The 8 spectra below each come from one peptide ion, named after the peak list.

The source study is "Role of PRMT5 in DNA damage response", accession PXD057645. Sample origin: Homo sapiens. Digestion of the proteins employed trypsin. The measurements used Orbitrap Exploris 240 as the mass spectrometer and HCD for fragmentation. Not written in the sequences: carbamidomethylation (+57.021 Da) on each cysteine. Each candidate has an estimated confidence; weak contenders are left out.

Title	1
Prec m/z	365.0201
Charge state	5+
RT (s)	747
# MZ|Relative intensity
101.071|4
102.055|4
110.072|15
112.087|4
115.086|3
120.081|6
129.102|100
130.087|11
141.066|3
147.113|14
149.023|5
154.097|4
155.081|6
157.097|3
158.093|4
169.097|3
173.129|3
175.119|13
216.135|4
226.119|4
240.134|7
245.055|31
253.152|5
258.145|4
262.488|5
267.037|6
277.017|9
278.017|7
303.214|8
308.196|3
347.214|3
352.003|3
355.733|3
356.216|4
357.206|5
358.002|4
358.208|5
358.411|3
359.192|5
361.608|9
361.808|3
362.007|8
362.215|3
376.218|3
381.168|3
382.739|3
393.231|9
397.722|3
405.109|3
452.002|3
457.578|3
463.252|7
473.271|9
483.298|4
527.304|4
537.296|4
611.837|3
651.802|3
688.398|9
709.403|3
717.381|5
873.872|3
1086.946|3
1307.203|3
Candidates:
1. KKPQKVAGGAAPSKPASAK (90%)
Annotation:
imm(Q)	101.071
b2²⁺	129.102
y1-NH3	130.087
y1	147.113
int(AP)	169.097
int(SK)	216.135
int(PQ)	226.119
int(AAP)	240.134
y8³⁺	262.488
y4-H2O	358.208
y4-NH3	359.192
y4	376.218
y8²⁺	393.231
y5	473.271
b10²⁺	483.298
y7	688.398

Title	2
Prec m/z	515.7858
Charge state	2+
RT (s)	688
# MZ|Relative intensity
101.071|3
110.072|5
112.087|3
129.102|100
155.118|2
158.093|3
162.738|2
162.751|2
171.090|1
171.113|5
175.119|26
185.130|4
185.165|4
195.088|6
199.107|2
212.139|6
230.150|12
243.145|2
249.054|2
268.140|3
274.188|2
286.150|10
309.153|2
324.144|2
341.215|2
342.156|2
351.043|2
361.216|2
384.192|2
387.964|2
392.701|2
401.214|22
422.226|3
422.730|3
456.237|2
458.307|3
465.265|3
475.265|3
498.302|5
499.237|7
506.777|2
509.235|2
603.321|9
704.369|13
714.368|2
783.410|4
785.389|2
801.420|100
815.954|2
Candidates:
1. TKPTQNSVR (99%)
Annotation:
imm(Q)	101.071
imm(R-NH3)	112.087
y1-NH3	158.093
int(PT-CO)	171.113
y1	175.119
int(PT)	199.107
b2-H2O	212.139
b2	230.150
y2	274.188
y3	361.216
y7-NH3²⁺	392.701
y7²⁺	401.214
y8²⁺	465.265
y4	475.265
parent-H2O²⁺	506.777
y5	603.321
y6	704.369
y7-H2O	783.410
y7	801.420

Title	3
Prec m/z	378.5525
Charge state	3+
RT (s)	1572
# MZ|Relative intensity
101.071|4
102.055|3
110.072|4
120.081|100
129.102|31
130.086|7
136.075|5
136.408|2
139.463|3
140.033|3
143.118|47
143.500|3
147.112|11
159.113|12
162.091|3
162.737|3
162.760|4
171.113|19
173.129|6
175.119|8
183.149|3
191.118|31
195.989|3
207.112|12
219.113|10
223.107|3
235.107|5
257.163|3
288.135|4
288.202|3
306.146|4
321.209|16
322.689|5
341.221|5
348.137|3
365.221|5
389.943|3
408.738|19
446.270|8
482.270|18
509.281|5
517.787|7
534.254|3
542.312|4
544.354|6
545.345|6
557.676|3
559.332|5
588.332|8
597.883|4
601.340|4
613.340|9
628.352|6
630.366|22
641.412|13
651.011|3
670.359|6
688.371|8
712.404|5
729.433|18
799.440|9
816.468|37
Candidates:
1. VAFSVARAGQK (99%)
Annotation:
imm(Q)	101.071
imm(F)	120.081
y1-H2O	129.102
y1-NH3	130.086
a2	143.118
y1	147.112
b2	171.113
int(AF-CO)	191.118
int(FS-CO)	207.112
int(AF)	219.113
int(FS)	235.107
y2-H2O	257.163
int(AFS-H2O)	288.135
int(AFS)	306.146
y7²⁺	365.221
y8²⁺	408.738
y9²⁺	482.270
y10-NH3²⁺	509.281
y10²⁺	517.787
y5	559.332
y6-NH3	613.340
y6	630.366
y7-NH3	712.404
y7	729.433
y8-NH3	799.440
y8	816.468

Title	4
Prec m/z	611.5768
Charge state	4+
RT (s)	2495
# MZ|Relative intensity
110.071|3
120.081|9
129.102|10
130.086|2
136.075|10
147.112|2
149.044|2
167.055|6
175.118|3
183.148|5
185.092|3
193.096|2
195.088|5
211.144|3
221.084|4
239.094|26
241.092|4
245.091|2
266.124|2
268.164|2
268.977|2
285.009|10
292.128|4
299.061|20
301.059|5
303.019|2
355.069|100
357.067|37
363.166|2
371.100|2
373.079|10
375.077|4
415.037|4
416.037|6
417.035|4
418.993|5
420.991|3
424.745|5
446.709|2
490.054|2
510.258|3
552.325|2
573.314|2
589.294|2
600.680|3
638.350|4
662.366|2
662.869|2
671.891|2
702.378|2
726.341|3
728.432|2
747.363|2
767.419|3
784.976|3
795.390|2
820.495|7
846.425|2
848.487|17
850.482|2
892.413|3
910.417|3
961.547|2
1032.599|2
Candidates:
1. DPEDRIPSPLGYAAIPIKFSEK (90%)
Annotation:
imm(F)	120.081
y1-H2O	129.102
y1-NH3	130.086
imm(Y)	136.075
y1	147.112
a2	185.092
y7²⁺	424.745
b8-H2O²⁺	446.709
y4	510.258
y10²⁺	552.325
y16³⁺	573.314
b11²⁺	589.294
y5	638.350
y12²⁺	662.366
y12²⁺+i	662.869
b6	726.341
y7	848.487
y16-H2O²⁺	850.482
b8-H2O	892.413
b8	910.417
y9	1032.599

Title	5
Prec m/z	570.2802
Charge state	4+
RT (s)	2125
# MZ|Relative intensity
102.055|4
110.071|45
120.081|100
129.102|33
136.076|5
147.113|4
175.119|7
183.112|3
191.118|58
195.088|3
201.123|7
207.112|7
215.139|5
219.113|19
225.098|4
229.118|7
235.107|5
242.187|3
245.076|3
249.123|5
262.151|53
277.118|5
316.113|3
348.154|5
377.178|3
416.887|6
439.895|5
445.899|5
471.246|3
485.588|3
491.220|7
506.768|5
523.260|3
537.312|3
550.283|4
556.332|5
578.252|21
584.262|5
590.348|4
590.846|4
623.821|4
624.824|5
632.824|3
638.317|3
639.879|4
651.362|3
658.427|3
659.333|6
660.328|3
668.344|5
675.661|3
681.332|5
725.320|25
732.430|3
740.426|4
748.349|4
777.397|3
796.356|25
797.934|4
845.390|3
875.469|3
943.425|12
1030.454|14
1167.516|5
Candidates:
1. AFELKGHSAAVHSFAFSNDSR (99%)
Annotation:
imm(E)	102.055
imm(H)	110.071
imm(F)	120.081
y1	175.119
a2	191.118
int(GH)	195.088
int(SF-CO)	207.112
b2	219.113
int(HS)	225.098
int(SF)	235.107
int(LK)	242.187
int(FE-CO)	249.123
y2	262.151
int(FE)	277.118
b3	348.154
y3	377.178
b12³⁺	416.887
b13³⁺	445.899
b9²⁺	471.246
y4	491.220
b10²⁺	506.768
y5	578.252
y10²⁺	584.262
b12²⁺	624.824
b13-H2O²⁺	659.333
b13²⁺	668.344
y6	725.320
y14²⁺	748.349
b15²⁺	777.397
y7	796.356
y16²⁺	845.390
y8	943.425
y9	1030.454
y10	1167.516

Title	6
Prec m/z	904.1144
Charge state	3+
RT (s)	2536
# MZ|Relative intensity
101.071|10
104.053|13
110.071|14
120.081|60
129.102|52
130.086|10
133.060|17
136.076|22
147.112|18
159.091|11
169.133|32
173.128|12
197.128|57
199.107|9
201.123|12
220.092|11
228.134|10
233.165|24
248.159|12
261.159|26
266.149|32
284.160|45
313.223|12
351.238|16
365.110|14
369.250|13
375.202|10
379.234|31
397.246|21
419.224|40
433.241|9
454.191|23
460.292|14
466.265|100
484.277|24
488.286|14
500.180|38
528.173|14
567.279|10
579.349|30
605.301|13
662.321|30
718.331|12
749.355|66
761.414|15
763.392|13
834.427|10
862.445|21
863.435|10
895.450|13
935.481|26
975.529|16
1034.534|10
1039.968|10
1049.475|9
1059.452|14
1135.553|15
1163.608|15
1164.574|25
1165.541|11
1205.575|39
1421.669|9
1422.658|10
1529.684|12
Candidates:
1. (-17.03)-QINDIQLSRDMTMFVTASKDNTAK (90%)
Annotation:
imm(Q)	101.071
imm(M)	104.053
imm(F)	120.081
y1-H2O	129.102
y1-NH3	130.086
y1	147.112
a2	197.128
y2-NH3	201.123
y4	433.241
b4	454.191
b5	567.279
y7	763.392
y8	834.427
b8	895.450
y9	935.481
y10	1034.534
y11-H2O	1163.608
y11-NH3	1164.574
b13	1529.684

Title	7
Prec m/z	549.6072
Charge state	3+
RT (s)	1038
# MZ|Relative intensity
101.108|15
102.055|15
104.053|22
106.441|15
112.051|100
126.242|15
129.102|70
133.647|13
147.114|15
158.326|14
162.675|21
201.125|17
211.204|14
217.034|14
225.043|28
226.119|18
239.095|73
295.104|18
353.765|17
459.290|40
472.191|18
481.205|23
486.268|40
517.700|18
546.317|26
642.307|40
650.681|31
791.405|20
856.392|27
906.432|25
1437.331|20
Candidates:
1. KAEPSEVDMNSPKSK (90%)
Annotation:
a1	101.108
imm(E)	102.055
imm(M)	104.053
y1-H2O	129.102
y1	147.114
y4	459.290
y5	546.317
b6	642.307
y7	791.405
b8	856.392
y8	906.432

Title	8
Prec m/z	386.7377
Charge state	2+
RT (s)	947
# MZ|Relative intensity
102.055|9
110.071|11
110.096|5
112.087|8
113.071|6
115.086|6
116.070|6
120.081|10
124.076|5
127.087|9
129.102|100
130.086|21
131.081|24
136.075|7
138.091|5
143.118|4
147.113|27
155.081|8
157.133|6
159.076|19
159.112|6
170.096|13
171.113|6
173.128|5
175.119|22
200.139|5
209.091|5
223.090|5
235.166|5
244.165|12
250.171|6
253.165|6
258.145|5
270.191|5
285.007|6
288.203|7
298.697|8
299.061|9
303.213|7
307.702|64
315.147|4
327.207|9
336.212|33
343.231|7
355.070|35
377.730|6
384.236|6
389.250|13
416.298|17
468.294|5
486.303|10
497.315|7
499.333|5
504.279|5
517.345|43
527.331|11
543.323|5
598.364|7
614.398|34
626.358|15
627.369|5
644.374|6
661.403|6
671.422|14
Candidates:
1. TGPTLRK (99%)
Annotation:
imm(R-NH3)	112.087
int(GP-CO)	127.087
y1-H2O	129.102
y1-NH3	130.086
a2	131.081
y1	147.113
int(GP)	155.081
b2	159.076
y4-H2O²⁺	250.171
int(LR)	270.191
y5-H2O²⁺	298.697
y2	303.213
y5²⁺	307.702
y6-H2O²⁺	327.207
y6²⁺	336.212
parent-H2O²⁺	377.730
y3	416.298
int(PTLR)	468.294
y4-H2O	499.333
y4	517.345
a6	598.364
y5	614.398
b6	626.358
y6	671.422